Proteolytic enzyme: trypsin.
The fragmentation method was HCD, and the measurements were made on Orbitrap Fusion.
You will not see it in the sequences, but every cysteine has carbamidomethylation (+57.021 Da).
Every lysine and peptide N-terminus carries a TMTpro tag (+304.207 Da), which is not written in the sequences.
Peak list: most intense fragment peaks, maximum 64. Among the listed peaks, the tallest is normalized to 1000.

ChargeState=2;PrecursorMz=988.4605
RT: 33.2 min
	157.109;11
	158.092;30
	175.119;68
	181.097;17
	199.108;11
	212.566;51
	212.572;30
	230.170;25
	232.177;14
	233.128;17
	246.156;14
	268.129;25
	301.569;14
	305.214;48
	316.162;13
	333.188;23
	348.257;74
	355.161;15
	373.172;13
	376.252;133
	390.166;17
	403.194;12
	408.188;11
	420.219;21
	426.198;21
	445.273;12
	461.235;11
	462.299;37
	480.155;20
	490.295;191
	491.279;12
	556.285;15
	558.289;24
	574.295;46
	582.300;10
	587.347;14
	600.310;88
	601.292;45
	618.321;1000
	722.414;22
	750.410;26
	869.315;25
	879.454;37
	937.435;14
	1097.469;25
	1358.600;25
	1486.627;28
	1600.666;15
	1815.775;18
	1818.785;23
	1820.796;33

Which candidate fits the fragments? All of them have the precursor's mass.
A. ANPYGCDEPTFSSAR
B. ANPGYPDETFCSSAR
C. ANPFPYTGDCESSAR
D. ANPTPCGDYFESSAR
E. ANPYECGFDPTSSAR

Answer: E

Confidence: 0.99
Peak annotations: 618.321 is y6; 490.295 is b2; 376.252 is b1; 600.310 is y6-18; 348.257 is a1; 175.119 is y1; 305.214 is tag ion; 601.292 is y6-17; 879.454 is b5; 462.299 is a2; 158.092 is y1-17; 1486.627 is y13; 750.410 is b4; 1097.469 is y10; 1358.600 is b9; 333.188 is y3; 722.414 is a4; 420.219 is y4; 480.155 is internal CGFD; 390.166 is internal PYE; 181.097 is internal PT-18; 1600.666 is y14; 246.156 is y2; 587.347 is b3; 937.435 is y9; 373.172 is internal PTSS; 316.162 is y3-17; 403.194 is y4-17; 199.108 is internal PT; 157.109 is y1-18